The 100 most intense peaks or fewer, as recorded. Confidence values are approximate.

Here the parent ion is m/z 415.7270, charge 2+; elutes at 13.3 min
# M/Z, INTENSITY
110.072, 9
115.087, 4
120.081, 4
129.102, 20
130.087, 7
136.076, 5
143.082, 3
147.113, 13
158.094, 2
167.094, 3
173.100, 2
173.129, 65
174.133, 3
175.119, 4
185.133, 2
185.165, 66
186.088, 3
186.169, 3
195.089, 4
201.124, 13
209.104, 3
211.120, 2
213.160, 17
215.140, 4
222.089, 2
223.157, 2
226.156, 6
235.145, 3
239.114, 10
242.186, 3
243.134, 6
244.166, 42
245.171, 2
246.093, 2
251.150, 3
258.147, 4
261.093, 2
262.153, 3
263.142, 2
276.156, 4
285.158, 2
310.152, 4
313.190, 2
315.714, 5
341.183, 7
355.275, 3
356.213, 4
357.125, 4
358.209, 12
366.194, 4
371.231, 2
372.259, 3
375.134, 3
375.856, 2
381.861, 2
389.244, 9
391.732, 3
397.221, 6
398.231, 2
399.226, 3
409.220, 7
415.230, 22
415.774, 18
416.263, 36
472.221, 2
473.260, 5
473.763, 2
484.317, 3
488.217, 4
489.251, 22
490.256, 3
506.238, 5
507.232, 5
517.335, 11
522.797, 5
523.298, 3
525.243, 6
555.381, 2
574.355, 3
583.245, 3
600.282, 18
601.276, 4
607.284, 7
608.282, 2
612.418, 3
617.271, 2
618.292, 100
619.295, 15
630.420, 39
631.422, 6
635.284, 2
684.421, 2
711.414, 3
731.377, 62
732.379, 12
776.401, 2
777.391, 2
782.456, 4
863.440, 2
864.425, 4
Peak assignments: 147.113: y1 +K | 244.166: y2 +P | 358.209: y3 +N | 489.251: y4 +M | 618.292: y5 +E | 731.377: y6 +L | 366.194: y6++ | 213.160: b2 +VL | 129.102: y1-H2O | 130.087: y1-NH3 | 226.156: y2-H2O | 341.183: y3-NH3 | 472.221: y4-NH3 | 600.282: y5-H2O | 185.165: a2 | 215.140: int(LE-CO) | 243.134: int(LE) | 246.093: int(MN) | 261.093: int(EM) | 357.125: int(EMN-H2O) | 375.134: int(EMN) | 488.217: int(LEMN) | 186.169: a2 iso1 | 245.171: y2 iso1 | 490.256: y4 iso1 | 619.295: y5 iso1 | 732.379: y6 iso1
Assignment: VLEMNPK [99%]
Modified residues: none
Elemental formula: C36H63N9O11S
Calculated mass: 829.4368 Da
Share of listed intensity explained: 51%
Bond coverage: 6 of 6
From protein: ATP binding putative nickel incorporation protein (MMP0271, Q6M0J9)
Taxon: Methanococcus maripaludis

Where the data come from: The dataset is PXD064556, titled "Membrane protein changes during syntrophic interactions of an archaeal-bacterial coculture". The study's record names Nitratidesulfovibrio vulgaris str. Hildenborough and Methanococcus maripaludis S2. Sample conditions: treatment: monoculture; material: whole cells; medium: CCMA medium, anaerobic, 37 °C; time: stationary phase. Proteins were cut into peptides with trypsin. Acquisition: HCD on Orbitrap Exploris 480.